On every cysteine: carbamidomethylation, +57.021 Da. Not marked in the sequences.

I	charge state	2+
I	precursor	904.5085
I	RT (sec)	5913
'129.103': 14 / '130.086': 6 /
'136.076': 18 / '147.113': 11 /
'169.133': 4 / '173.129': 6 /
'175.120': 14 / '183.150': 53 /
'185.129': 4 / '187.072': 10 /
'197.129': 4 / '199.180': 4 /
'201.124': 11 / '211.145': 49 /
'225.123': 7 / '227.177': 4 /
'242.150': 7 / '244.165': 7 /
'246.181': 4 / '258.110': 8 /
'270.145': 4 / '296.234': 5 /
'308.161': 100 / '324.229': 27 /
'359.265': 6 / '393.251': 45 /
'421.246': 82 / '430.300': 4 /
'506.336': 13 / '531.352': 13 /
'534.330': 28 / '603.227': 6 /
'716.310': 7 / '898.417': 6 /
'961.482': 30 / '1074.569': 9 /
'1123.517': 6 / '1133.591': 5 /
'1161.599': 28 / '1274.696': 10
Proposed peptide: [Gln->pyro-Glu]-QVPLLLSIGEEDTALVK - high
Chemical formula: C82H138N18O27
Monoisotopic mass: 1806.9979 Da
Backbone bonds with an ion: 11 of 16
Marked peaks: 147.113 = y1+; 246.181 = y2+; 359.265 = y3+; 430.300 = y4+; 531.352 = y5+; 961.482 = y9+; 1074.569 = y10+; 1161.599 = y11+; 1274.696 = y12+; 308.161 = b3+; 421.246 = b4+; 534.330 = b5+; 129.103 = y1-H2O+; 130.086 = y1-NH3+; 393.251 = a4+; 506.336 = a5+; 169.133 = VP-CO internal; 173.129 = LS-CO internal; 183.150 = PL-CO internal; 185.129 = AL internal; 187.072 = GE internal; 197.129 = VP internal; 199.180 = LL-CO internal; 201.124 = LS internal; 211.145 = PL internal; 227.177 = LL internal; 324.229 = PLL internal

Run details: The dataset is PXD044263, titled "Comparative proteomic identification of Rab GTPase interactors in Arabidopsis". Source species: Arabidopsis thaliana. The protease used was trypsin. Spectra from Q Exactive.